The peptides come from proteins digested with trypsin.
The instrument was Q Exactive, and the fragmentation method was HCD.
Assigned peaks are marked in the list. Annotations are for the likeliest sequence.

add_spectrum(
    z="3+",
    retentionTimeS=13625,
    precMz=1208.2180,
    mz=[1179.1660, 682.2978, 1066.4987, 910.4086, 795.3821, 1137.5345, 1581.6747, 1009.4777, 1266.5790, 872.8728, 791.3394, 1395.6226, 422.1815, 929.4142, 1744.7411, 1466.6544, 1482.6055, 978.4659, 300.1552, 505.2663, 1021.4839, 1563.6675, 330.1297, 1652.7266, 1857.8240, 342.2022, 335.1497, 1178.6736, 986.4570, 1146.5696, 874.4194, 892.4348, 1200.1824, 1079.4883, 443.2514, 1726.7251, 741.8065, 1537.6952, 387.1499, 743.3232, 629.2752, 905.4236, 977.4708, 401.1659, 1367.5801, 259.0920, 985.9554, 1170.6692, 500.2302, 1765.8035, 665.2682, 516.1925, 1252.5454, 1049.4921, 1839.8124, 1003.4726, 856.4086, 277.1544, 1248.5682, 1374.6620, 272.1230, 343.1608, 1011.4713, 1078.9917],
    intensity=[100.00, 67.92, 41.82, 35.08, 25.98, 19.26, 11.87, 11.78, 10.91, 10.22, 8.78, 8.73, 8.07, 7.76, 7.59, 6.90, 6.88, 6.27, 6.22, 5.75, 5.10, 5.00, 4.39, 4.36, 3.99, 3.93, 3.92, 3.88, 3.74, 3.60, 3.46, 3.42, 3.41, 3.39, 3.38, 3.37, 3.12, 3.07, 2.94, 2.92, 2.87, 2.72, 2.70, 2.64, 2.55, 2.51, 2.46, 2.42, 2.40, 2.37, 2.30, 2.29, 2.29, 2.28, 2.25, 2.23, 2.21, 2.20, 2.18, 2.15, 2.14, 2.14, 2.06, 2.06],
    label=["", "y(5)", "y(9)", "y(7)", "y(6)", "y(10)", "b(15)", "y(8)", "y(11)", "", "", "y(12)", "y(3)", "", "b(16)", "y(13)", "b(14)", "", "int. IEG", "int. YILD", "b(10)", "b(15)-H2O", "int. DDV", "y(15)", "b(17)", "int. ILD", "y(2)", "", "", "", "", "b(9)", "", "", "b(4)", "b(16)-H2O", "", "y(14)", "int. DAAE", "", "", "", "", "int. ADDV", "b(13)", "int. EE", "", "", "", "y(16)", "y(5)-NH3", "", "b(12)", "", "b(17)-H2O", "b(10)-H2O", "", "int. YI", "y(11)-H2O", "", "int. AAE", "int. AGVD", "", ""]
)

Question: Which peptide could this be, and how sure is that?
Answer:
* ISIEGGSTFEC[Carbamidomethyl]ADDVYILDAAEEAGVDLPYSC[Carbamidomethyl]R	0.99